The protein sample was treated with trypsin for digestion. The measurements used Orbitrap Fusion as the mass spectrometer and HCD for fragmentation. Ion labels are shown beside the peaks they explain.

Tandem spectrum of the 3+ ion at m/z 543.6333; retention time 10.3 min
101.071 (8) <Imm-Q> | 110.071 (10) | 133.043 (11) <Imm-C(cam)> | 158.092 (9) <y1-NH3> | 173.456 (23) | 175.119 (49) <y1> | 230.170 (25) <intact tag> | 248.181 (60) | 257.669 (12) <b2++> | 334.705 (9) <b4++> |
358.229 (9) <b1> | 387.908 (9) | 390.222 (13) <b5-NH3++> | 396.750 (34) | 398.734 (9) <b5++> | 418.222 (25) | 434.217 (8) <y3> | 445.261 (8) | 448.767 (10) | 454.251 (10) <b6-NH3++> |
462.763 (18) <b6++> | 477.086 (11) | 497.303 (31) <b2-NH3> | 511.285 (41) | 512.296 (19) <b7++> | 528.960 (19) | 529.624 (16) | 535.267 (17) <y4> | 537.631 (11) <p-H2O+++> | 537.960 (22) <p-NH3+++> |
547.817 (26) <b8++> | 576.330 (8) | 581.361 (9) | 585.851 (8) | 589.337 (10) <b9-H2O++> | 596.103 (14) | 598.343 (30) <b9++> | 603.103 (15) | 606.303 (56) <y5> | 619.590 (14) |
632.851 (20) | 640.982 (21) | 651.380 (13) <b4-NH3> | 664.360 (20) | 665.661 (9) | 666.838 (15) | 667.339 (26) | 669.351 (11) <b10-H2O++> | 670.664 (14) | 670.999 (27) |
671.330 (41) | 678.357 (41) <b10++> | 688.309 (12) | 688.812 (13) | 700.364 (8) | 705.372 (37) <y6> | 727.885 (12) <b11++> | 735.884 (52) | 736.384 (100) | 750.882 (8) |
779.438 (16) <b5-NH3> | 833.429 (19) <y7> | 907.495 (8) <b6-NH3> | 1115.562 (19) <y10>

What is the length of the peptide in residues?
A total of 12 residues.

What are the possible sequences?
[+229.1629]-QRPGQQVATC[+57.0215]VR (confidence 99%)

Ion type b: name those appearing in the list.
b1, b2, b4, b5, b6, b7, b8, b9, b10 and b11.